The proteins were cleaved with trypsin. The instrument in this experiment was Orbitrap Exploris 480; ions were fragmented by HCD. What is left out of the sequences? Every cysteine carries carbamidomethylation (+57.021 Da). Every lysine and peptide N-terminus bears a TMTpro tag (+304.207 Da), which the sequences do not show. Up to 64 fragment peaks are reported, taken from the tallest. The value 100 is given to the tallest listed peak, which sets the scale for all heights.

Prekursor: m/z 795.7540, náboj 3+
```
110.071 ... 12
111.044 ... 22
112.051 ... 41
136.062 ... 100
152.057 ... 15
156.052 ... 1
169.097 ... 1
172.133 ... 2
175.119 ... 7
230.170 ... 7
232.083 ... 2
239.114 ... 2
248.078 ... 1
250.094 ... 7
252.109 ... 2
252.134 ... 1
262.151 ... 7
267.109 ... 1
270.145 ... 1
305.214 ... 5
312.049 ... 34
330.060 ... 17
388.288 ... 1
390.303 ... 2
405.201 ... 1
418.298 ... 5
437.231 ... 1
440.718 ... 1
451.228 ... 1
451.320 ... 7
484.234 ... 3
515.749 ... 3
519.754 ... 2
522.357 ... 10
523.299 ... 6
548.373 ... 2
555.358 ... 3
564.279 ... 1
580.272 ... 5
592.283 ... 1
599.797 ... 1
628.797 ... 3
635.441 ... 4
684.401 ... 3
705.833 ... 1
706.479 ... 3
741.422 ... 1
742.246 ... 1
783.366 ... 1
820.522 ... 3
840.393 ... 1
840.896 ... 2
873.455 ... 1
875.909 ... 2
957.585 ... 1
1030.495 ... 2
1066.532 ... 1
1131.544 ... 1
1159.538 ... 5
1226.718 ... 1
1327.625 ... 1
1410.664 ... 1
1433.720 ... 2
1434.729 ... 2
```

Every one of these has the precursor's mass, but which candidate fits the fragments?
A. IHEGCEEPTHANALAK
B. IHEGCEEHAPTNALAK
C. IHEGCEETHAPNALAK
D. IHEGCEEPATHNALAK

Pick D, IHEGCEEPATHNALAK. Totals of matched b and y ions: 19 for A, 18 for B, 18 for C and 21 for D.

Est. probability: 0.99
Assigned peaks: 110.071 = Imm-H | 252.134 = int. PAT-H2O | 270.145 = int. PAT | 305.214 = cleaved tag | 390.303 = a1 | 418.298 = b1 | 451.228 = b5++ | 451.320 = y1 | 515.749 = b6++ | 522.357 = y2 | 555.358 = b2 | 580.272 = b7++ | 592.283 = int. PATHNA | 628.797 = b8++ | 635.441 = y3 | 684.401 = b3 | 705.833 = b10-H2O++ | 706.479 = y4 | 741.422 = b4 | 783.366 = b11++ | 820.522 = y5 | 840.393 = b12++ | 840.896 = b12++ M+1 | 875.909 = b13++ | 957.585 = y6 | 1030.495 = b6 | 1131.544 = a7 | 1159.538 = b7 | 1226.718 = y9 | 1327.625 = b9 | 1410.664 = b10-H2O